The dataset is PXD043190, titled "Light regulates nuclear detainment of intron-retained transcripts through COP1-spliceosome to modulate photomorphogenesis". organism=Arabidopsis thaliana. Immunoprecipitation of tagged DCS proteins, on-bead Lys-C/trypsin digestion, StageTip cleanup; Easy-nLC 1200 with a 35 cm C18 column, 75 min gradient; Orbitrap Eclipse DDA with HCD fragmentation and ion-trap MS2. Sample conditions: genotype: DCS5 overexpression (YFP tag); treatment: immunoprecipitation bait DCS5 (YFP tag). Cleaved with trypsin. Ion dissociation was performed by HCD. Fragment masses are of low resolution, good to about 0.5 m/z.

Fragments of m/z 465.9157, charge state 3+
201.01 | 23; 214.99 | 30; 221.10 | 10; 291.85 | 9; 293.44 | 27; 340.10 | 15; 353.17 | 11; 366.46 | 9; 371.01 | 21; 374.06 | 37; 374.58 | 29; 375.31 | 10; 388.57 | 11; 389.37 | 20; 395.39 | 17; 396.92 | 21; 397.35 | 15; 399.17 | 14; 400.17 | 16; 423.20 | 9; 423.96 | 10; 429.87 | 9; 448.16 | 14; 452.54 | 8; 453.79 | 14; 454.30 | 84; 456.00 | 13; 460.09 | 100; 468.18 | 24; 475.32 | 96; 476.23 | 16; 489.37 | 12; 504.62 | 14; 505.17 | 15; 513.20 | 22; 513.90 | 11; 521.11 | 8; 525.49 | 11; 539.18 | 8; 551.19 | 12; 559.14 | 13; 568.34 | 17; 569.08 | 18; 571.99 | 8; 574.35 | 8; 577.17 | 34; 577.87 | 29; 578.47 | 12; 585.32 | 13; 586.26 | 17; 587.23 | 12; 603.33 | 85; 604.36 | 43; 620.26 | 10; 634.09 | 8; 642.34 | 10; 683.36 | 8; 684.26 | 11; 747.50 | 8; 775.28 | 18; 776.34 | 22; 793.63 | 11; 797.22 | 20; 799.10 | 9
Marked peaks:
| m/z | ion |
|---|---|
| 374.06 | y3+ |
| 475.32 | y4+ |
| 603.33 | y5+ |
| 797.22 | y7+ |
| 399.17 | y7++ |
| 456.00 | y8++ |
| 513.20 | y9++ |
| 577.17 | y10++ |
| 634.09 | y11++ |
| 397.35 | b7++ |
| 353.17 | b3-H2O+ |
| 468.18 | b4-H2O+ |
| 214.99 | a2+ |
| 371.01 | y6++ or b3+ |
| 460.09 | precursor-H2O+++ |
| 476.23 | y4+ 13C |
| 604.36 | y5+ 13C |
Proposed peptide: ELKDLGHQTAQR (99%)
Theoretical neutral mass: 1394.7266 Da
Cleavages seen: 8 of 11
Neutral mass: 1394.725 Da
Cleavage: one end was not made by the enzyme